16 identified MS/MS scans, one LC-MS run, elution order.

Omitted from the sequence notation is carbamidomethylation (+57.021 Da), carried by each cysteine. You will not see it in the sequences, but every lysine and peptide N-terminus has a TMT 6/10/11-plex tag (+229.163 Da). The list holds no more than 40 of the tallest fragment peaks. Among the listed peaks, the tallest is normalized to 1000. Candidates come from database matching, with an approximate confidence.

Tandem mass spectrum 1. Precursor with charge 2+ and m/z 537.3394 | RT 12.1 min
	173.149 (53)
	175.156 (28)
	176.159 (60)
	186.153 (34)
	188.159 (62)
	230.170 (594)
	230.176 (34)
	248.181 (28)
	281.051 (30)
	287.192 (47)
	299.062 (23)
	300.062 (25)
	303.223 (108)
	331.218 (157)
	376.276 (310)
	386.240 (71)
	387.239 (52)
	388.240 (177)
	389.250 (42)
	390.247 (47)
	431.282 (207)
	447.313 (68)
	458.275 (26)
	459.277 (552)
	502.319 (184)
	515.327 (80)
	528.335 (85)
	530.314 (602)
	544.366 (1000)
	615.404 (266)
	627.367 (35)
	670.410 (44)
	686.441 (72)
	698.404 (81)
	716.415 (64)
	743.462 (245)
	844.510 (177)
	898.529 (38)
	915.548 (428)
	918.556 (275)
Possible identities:
- TGAAPAK (confidence 0.99)
Peaks accounted for:
| m/z | ion |
|---|---|
| 376.276 | y1+ |
| 447.313 | y2+ |
| 544.366 | y3+ |
| 615.404 | y4+ |
| 686.441 | y5+ |
| 743.462 | y6+ |
| 331.218 | b1+ |
| 388.240 | b2+ |
| 459.277 | b3+ |
| 530.314 | b4+ |
| 627.367 | b5+ |
| 698.404 | b6+ |
| 303.223 | a1+ |
| 431.282 | a3+ |
| 502.319 | a4+ |
| 670.410 | a6+ |
| 528.335 | precursor-H2O++ |
| 230.170 | tag ion |

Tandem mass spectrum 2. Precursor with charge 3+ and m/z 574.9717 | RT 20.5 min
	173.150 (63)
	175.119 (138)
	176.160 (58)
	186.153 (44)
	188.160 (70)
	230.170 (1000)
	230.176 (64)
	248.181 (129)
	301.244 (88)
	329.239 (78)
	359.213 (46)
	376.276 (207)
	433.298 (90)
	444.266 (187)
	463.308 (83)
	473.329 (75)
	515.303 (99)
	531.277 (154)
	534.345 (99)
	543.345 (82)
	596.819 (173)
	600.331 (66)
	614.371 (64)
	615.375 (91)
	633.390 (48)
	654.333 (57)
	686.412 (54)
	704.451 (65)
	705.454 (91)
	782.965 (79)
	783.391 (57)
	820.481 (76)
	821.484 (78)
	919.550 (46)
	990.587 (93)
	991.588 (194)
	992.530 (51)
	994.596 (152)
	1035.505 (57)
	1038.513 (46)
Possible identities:
- WDGKETNCVR (confidence 0.90)
Peaks accounted for:
| m/z | ion |
|---|---|
| 175.119 | y1+ |
| 596.819 | y8++ |
| 654.333 | y9++ |
| 531.277 | b2+ |
| 230.170 | tag ion |

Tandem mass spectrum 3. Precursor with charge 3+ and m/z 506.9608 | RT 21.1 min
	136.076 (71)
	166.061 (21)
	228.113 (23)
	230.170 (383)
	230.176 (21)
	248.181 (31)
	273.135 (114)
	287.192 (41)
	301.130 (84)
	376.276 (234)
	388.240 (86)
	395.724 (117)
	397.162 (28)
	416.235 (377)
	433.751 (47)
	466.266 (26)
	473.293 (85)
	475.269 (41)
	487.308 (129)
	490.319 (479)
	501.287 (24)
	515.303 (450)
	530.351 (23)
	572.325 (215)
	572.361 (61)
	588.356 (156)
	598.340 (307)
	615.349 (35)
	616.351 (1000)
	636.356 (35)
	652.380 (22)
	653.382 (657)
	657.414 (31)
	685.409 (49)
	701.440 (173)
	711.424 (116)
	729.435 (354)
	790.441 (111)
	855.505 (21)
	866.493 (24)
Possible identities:
- GEVTIHYNK (confidence 0.99)
Peaks accounted for:
| m/z | ion |
|---|---|
| 376.276 | y1+ |
| 490.319 | y2+ |
| 653.382 | y3+ |
| 790.441 | y4+ |
| 395.724 | y4++ |
| 287.192 | b1+ |
| 416.235 | b2+ |
| 515.303 | b3+ |
| 616.351 | b4+ |
| 729.435 | b5+ |
| 866.493 | b6+ |
| 433.751 | b6++ |
| 473.293 | y2-NH3+ |
| 636.356 | y3-NH3+ |
| 598.340 | b4-H2O+ |
| 711.424 | b5-H2O+ |
| 388.240 | a2+ |
| 487.308 | a3+ |
| 588.356 | a4+ |
| 701.440 | a5+ |
| 501.287 | precursor-NH3+++ |
| 273.135 | internal HY-CO |
| 301.130 | internal HY |
| 136.076 | imm. Y |
| 230.170 | tag ion |

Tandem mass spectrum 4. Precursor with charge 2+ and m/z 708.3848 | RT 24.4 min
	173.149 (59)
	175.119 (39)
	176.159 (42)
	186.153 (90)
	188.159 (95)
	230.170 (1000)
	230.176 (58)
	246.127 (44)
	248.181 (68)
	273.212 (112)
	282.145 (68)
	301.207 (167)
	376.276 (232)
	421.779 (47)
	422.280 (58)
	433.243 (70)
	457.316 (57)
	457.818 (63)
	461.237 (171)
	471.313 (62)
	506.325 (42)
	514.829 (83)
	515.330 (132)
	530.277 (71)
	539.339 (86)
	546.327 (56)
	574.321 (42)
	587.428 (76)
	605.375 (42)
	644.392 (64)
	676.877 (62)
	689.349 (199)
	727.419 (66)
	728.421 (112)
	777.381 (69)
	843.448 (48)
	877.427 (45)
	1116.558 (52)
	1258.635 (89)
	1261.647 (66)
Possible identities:
- ACLDSTYK (confidence 0.99)
Peaks accounted for:
| m/z | ion |
|---|---|
| 376.276 | y1+ |
| 539.339 | y2+ |
| 727.419 | y4+ |
| 301.207 | b1+ |
| 461.237 | b2+ |
| 574.321 | b3+ |
| 689.349 | b4+ |
| 877.427 | b6+ |
| 273.212 | a1+ |
| 433.243 | a2+ |
| 546.327 | a3+ |
| 230.170 | tag ion |

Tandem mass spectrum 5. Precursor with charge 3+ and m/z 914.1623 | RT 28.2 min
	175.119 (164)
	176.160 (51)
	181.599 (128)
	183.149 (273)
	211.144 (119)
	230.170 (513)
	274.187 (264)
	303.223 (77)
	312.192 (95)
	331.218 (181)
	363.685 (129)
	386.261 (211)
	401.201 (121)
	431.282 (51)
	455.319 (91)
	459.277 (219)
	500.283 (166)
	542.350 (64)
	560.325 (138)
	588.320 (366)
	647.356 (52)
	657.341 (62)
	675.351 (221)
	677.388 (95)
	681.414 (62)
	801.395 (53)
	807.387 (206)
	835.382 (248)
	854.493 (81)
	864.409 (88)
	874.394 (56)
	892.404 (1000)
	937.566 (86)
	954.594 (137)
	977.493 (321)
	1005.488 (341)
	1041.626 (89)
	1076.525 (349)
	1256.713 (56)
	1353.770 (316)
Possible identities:
- TQESCGIAPLTPSQSPKPEVR (confidence 0.99)
Peaks accounted for:
| m/z | ion |
|---|---|
| 175.119 | y1+ |
| 274.187 | y2+ |
| 500.283 | y4+ |
| 954.594 | y6+ |
| 1041.626 | y7+ |
| 1256.713 | y9+ |
| 1353.770 | y10+ |
| 677.388 | y10++ |
| 331.218 | b1+ |
| 459.277 | b2+ |
| 588.320 | b3+ |
| 675.351 | b4+ |
| 835.382 | b5+ |
| 892.404 | b6+ |
| 1005.488 | b7+ |
| 1076.525 | b8+ |
| 937.566 | y6-NH3+ |
| 657.341 | b4-H2O+ |
| 874.394 | b6-H2O+ |
| 303.223 | a1+ |
| 431.282 | a2+ |
| 560.325 | a3+ |
| 647.356 | a4+ |
| 807.387 | a5+ |
| 864.409 | a6+ |
| 977.493 | a7+ |
| 183.149 | internal PL-CO |
| 211.144 | internal PL |
| 312.192 | internal PLT |
| 455.319 | internal PK |
| 542.350 | internal SPK |
| 681.414 | internal PKPE |
| 854.493 | internal PSQSPK |
| 230.170 | tag ion |

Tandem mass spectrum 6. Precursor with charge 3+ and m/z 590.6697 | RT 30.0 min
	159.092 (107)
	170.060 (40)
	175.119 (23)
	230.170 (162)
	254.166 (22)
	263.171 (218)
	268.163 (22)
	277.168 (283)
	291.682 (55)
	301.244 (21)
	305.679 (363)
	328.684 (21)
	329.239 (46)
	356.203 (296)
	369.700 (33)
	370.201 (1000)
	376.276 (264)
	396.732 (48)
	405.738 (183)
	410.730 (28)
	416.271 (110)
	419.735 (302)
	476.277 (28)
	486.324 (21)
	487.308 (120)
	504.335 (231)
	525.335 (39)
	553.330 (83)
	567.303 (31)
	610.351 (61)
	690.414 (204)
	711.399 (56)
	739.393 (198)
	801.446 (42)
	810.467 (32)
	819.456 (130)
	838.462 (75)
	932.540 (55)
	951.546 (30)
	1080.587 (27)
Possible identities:
- VSHGEVLEWQK (confidence 0.99)
Peaks accounted for:
| m/z | ion |
|---|---|
| 376.276 | y1+ |
| 504.335 | y2+ |
| 690.414 | y3+ |
| 819.456 | y4+ |
| 932.540 | y5+ |
| 329.239 | b1+ |
| 416.271 | b2+ |
| 553.330 | b3+ |
| 277.168 | b3++ |
| 610.351 | b4+ |
| 305.679 | b4++ |
| 739.393 | b5+ |
| 370.201 | b5++ |
| 838.462 | b6+ |
| 419.735 | b6++ |
| 951.546 | b7+ |
| 476.277 | b7++ |
| 1080.587 | b8+ |
| 486.324 | y2-H2O+ |
| 487.308 | y2-NH3+ |
| 801.446 | y4-H2O+ |
| 268.163 | b3-H2O++ |
| 410.730 | b6-H2O++ |
| 301.244 | a1+ |
| 525.335 | a3+ |
| 711.399 | a5+ |
| 810.467 | a6+ |
| 159.092 | imm. W |
| 230.170 | tag ion |

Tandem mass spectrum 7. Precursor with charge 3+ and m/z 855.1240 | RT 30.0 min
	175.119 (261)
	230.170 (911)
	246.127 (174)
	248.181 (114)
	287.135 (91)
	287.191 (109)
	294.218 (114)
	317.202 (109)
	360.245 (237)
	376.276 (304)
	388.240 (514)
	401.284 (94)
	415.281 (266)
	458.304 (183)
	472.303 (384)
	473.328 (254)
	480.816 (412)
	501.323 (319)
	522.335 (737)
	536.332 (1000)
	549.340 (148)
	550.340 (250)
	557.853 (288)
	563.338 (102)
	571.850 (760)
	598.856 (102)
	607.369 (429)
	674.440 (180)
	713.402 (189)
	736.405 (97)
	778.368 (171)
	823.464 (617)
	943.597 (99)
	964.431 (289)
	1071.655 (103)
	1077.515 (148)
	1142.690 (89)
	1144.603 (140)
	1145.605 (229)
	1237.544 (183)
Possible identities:
- KLENQAAICLGESQATSER (confidence 0.99)
Peaks accounted for:
| m/z | ion |
|---|---|
| 175.119 | y1+ |
| 778.368 | y7+ |
| 964.431 | y9+ |
| 1077.515 | y10+ |
| 1237.544 | y11+ |
| 294.218 | b1++ |
| 415.281 | b3++ |
| 943.597 | b4+ |
| 472.303 | b4++ |
| 1071.655 | b5+ |
| 536.332 | b5++ |
| 1142.690 | b6+ |
| 571.850 | b6++ |
| 607.369 | b7++ |
| 287.135 | y2-NH3+ |
| 563.338 | b6-NH3++ |
| 598.856 | b7-NH3++ |
| 230.170 | tag ion |
Further peaks fit a co-eluting peptide: GTIPDM[+15.9949]IADSSK, charge 2, m/z 854.96; its peaks: y1+ 376.276, b2+ 388.240, b3+ 501.323, y3+ 550.340, b5+ 713.402, y5+ 736.405

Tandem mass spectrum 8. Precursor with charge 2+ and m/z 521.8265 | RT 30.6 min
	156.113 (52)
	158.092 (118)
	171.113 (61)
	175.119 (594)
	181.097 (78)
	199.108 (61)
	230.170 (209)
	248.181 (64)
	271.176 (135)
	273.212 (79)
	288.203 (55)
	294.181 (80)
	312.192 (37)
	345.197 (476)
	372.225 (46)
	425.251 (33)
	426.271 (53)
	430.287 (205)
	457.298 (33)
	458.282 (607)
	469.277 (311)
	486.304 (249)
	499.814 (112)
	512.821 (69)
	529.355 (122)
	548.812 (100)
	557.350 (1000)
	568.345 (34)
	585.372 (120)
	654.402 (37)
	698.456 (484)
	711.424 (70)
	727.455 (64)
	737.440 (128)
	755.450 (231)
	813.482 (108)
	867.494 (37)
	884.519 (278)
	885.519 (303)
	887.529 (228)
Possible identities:
- DIVPTLR (confidence 0.99)
Peaks accounted for:
| m/z | ion |
|---|---|
| 175.119 | y1+ |
| 288.203 | y2+ |
| 486.304 | y4+ |
| 585.372 | y5+ |
| 698.456 | y6+ |
| 345.197 | b1+ |
| 458.282 | b2+ |
| 557.350 | b3+ |
| 654.402 | b4+ |
| 755.450 | b5+ |
| 158.092 | y1-NH3+ |
| 271.176 | y2-NH3+ |
| 372.225 | y3-NH3+ |
| 469.277 | y4-NH3+ |
| 568.345 | y5-NH3+ |
| 737.440 | b5-H2O+ |
| 430.287 | a2+ |
| 529.355 | a3+ |
| 727.455 | a5+ |
| 512.821 | precursor-H2O++ |
| 171.113 | internal PT-CO |
| 181.097 | internal PT-H2O |
| 199.108 | internal PT |
| 294.181 | internal PTL-H2O |
| 312.192 | internal PTL |
| 230.170 | tag ion |

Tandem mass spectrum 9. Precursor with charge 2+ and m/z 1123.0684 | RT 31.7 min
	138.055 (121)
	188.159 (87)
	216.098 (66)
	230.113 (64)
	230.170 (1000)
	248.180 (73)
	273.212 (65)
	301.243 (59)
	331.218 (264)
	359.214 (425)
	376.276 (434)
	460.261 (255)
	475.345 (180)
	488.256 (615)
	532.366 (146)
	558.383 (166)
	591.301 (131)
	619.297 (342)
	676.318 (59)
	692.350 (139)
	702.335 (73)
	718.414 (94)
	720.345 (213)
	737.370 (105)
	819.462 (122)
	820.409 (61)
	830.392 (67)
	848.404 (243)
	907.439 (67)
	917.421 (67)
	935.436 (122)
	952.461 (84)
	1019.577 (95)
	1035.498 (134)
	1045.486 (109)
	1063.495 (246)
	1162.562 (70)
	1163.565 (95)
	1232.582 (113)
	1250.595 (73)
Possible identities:
- EEMTQSQVSITCM[+15.9949]VK (confidence 0.99)
Peaks accounted for:
| m/z | ion |
|---|---|
| 376.276 | y1+ |
| 475.345 | y2+ |
| 359.214 | b1+ |
| 488.256 | b2+ |
| 619.297 | b3+ |
| 720.345 | b4+ |
| 848.404 | b5+ |
| 935.436 | b6+ |
| 1063.495 | b7+ |
| 1162.562 | b8+ |
| 558.383 | y3-CH4SO+ |
| 718.414 | y4-CH4SO+ |
| 819.462 | y5-CH4SO+ |
| 1019.577 | y7-CH4SO+ |
| 702.335 | b4-H2O+ |
| 830.392 | b5-H2O+ |
| 917.421 | b6-H2O+ |
| 1045.486 | b7-H2O+ |
| 331.218 | a1+ |
| 460.261 | a2+ |
| 591.301 | a3+ |
| 692.350 | a4+ |
| 820.409 | a5+ |
| 907.439 | a6+ |
| 1035.498 | a7+ |
| 216.098 | internal QS |
| 230.113 | internal TQ |
| 230.170 | tag ion |
| 1163.565 | b8+ isotope |

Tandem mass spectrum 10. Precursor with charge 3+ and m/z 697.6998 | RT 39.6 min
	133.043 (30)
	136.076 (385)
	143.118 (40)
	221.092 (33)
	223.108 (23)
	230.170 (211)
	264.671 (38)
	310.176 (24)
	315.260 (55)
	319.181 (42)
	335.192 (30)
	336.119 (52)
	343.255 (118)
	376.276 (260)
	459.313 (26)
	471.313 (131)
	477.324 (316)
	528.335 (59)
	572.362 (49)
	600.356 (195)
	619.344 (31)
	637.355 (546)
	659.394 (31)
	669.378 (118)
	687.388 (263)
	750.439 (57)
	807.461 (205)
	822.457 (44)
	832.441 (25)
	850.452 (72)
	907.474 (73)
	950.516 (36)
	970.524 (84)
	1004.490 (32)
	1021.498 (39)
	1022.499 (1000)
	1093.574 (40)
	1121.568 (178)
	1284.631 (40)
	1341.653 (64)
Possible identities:
- IQESYGDVYGICTK (confidence 0.99)
Peaks accounted for:
| m/z | ion |
|---|---|
| 376.276 | y1+ |
| 477.324 | y2+ |
| 637.355 | y3+ |
| 319.181 | y3++ |
| 750.439 | y4+ |
| 807.461 | y5+ |
| 970.524 | y6+ |
| 343.255 | b1+ |
| 471.313 | b2+ |
| 600.356 | b3+ |
| 687.388 | b4+ |
| 850.452 | b5+ |
| 907.474 | b6+ |
| 1022.499 | b7+ |
| 1121.568 | b8+ |
| 1284.631 | b9+ |
| 1341.653 | b10+ |
| 459.313 | y2-H2O+ |
| 619.344 | y3-H2O+ |
| 310.176 | y3-H2O++ |
| 669.378 | b4-H2O+ |
| 832.441 | b5-H2O+ |
| 1004.490 | b7-H2O+ |
| 315.260 | a1+ |
| 572.362 | a3+ |
| 659.394 | a4+ |
| 822.457 | a5+ |
| 1093.574 | a8+ |
| 221.092 | internal YG |
| 336.119 | internal YGD |
| 133.043 | imm. C(cam) |
| 136.076 | imm. Y |
| 230.170 | tag ion |

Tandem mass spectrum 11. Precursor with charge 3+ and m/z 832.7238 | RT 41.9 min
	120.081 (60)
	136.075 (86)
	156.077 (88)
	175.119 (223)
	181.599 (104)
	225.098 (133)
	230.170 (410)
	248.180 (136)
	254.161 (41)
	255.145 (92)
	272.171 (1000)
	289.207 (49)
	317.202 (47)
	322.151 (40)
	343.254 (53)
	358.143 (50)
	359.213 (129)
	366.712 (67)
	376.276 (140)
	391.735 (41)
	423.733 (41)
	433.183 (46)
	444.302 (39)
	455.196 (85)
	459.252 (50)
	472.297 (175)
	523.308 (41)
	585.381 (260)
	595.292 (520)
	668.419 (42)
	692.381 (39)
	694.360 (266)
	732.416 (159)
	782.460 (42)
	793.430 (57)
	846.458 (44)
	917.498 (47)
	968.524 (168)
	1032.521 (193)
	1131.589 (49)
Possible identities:
- ELLM[+15.9949]NADVICCTCVGAGDPR (confidence 0.99)
Peaks accounted for:
| m/z | ion |
|---|---|
| 175.119 | y1+ |
| 272.171 | y2+ |
| 359.213 | b1+ |
| 472.297 | b2+ |
| 585.381 | b3+ |
| 732.416 | b4+ |
| 846.458 | b5+ |
| 917.498 | b6+ |
| 1032.521 | b7+ |
| 1131.589 | b8+ |
| 254.161 | y2-H2O+ |
| 255.145 | y2-NH3+ |
| 668.419 | b4-CH4SO+ |
| 782.460 | b5-CH4SO+ |
| 968.524 | b7-CH4SO+ |
| 444.302 | a2+ |
| 230.170 | tag ion |

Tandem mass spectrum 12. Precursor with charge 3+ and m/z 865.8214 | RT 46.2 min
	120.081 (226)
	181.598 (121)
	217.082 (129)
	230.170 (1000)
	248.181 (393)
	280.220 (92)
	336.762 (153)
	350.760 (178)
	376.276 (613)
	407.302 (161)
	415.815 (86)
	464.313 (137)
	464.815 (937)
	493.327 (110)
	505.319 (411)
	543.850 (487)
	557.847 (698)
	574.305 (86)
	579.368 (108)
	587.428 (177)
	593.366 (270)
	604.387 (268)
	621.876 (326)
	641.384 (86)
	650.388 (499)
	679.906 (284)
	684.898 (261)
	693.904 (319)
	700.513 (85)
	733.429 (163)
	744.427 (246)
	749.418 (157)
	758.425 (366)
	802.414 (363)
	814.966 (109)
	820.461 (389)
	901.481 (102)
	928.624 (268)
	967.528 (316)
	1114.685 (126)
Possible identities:
- KLLDGEAGGSELFSEVEK (confidence 0.99)
Peaks accounted for:
| m/z | ion |
|---|---|
| 376.276 | y1+ |
| 505.319 | y2+ |
| 604.387 | y3+ |
| 733.429 | y4+ |
| 820.461 | y5+ |
| 967.528 | y6+ |
| 587.428 | b1+ |
| 700.513 | b2+ |
| 350.760 | b2++ |
| 407.302 | b3++ |
| 928.624 | b4+ |
| 464.815 | b4++ |
| 493.327 | b5++ |
| 1114.685 | b6+ |
| 557.847 | b6++ |
| 593.366 | b7++ |
| 621.876 | b8++ |
| 650.388 | b9++ |
| 693.904 | b10++ |
| 758.425 | b11++ |
| 814.966 | b12++ |
| 641.384 | b9-H2O++ |
| 684.898 | b10-H2O++ |
| 749.418 | b11-H2O++ |
| 217.082 | internal SE |
| 120.081 | imm. F |
| 230.170 | tag ion |

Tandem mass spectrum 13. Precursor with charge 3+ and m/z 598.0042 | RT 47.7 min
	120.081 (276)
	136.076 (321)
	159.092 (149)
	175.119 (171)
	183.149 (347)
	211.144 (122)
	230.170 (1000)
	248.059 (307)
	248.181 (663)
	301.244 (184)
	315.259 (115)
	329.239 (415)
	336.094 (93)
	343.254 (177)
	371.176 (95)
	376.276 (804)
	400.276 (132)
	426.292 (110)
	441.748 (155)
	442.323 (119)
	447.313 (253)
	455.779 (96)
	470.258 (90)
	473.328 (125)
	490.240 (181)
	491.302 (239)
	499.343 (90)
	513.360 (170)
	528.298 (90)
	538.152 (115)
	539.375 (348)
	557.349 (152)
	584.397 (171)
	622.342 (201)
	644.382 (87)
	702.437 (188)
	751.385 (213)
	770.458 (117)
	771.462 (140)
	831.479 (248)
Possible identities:
- VPIYEPLEMDK (confidence 0.99)
Peaks accounted for:
| m/z | ion |
|---|---|
| 376.276 | y1+ |
| 491.302 | y2+ |
| 622.342 | y3+ |
| 751.385 | y4+ |
| 329.239 | b1+ |
| 426.292 | b2+ |
| 539.375 | b3+ |
| 702.437 | b4+ |
| 831.479 | b5+ |
| 301.244 | a1+ |
| 136.076 | imm. Y |
| 230.170 | tag ion |

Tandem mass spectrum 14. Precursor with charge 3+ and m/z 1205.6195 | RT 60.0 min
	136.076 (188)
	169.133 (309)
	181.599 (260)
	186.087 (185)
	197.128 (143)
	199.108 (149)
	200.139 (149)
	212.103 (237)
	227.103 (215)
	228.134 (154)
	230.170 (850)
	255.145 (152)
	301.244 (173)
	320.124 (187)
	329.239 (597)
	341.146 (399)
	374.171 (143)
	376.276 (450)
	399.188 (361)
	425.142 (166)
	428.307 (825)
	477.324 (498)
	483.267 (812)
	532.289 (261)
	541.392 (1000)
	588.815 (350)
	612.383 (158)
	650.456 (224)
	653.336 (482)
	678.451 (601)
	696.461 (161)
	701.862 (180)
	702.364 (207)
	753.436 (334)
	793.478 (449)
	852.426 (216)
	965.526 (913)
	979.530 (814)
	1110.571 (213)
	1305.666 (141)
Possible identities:
- VVLHDGDPNEPVSDYINANIIMPEFETK (confidence 0.99)
Peaks accounted for:
| m/z | ion |
|---|---|
| 376.276 | y1+ |
| 477.324 | y2+ |
| 753.436 | y4+ |
| 979.530 | y6+ |
| 1110.571 | y7+ |
| 329.239 | b1+ |
| 428.307 | b2+ |
| 541.392 | b3+ |
| 678.451 | b4+ |
| 793.478 | b5+ |
| 965.526 | b7+ |
| 483.267 | b7++ |
| 588.815 | b9++ |
| 1305.666 | b10+ |
| 653.336 | b10++ |
| 701.862 | b11++ |
| 852.426 | b14++ |
| 301.244 | a1+ |
| 650.456 | a4+ |
| 169.133 | internal PV-CO |
| 186.087 | internal NA |
| 197.128 | internal PV |
| 199.108 | internal EP-CO |
| 200.139 | internal IN-CO |
| 212.103 | internal PN |
| 227.103 | internal EP |
| 228.134 | internal IN |
| 341.146 | internal PNE |
| 374.171 | internal PEF |
| 399.188 | internal PVSD |
| 425.142 | internal HDGD |
| 136.076 | imm. Y |
| 230.170 | tag ion |
| 702.364 | b11++ isotope |

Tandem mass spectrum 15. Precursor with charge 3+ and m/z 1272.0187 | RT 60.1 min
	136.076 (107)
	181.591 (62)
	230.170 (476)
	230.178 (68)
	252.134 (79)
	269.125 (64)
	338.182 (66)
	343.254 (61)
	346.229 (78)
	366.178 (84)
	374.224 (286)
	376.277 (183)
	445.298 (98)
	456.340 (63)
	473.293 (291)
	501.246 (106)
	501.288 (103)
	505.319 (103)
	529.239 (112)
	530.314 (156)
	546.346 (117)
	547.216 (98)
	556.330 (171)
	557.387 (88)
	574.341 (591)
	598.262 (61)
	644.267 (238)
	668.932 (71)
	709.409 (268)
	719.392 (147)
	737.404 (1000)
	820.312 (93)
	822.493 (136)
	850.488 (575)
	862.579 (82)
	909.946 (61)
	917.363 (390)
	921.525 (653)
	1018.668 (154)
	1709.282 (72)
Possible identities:
- GSVTYIAPPGNYDASDVVLELEFEGVKEK (confidence 0.90)
Peaks accounted for:
| m/z | ion |
|---|---|
| 376.277 | y1+ |
| 505.319 | y2+ |
| 862.579 | y3+ |
| 1018.668 | y5+ |
| 374.224 | b2+ |
| 473.293 | b3+ |
| 574.341 | b4+ |
| 737.404 | b5+ |
| 850.488 | b6+ |
| 921.525 | b7+ |
| 556.330 | b4-H2O+ |
| 719.392 | b5-H2O+ |
| 346.229 | a2+ |
| 445.298 | a3+ |
| 546.346 | a4+ |
| 709.409 | a5+ |
| 822.493 | a6+ |
| 252.134 | internal PPG |
| 269.125 | internal PGN |
| 366.178 | internal PPGN |
| 529.239 | internal PPGNY |
| 547.216 | internal PGNYD |
| 644.267 | internal PPGNYD |
| 136.076 | imm. Y |
| 230.170 | tag ion |

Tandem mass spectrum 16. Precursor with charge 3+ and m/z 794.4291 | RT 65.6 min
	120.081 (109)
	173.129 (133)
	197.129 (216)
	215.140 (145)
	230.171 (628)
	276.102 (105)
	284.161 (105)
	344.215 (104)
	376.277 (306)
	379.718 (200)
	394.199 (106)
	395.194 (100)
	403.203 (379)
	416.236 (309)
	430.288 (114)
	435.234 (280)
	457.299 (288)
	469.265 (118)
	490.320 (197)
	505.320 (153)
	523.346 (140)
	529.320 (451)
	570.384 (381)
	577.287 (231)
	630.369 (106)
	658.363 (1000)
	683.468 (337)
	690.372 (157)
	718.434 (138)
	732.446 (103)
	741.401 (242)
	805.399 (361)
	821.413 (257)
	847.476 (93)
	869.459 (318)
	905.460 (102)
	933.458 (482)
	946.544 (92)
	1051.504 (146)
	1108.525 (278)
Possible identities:
- MTDIMTEGITIVEDINK (confidence 0.99)
Peaks accounted for:
| m/z | ion |
|---|---|
| 376.277 | y1+ |
| 490.320 | y2+ |
| 718.434 | y4+ |
| 847.476 | y5+ |
| 946.544 | y6+ |
| 577.287 | b3+ |
| 690.372 | b4+ |
| 821.413 | b5+ |
| 1051.504 | b7+ |
| 1108.525 | b8+ |
| 230.171 | tag ion |

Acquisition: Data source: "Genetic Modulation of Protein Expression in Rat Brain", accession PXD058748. Source species: Rattus norvegicus. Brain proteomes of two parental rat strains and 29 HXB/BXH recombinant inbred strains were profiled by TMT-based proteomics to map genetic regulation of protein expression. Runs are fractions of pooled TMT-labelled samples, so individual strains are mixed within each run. The sample: material: whole brain. The proteins had been digested by trypsin. Spectra were acquired by HCD fragmentation; the instrument was Orbitrap Fusion.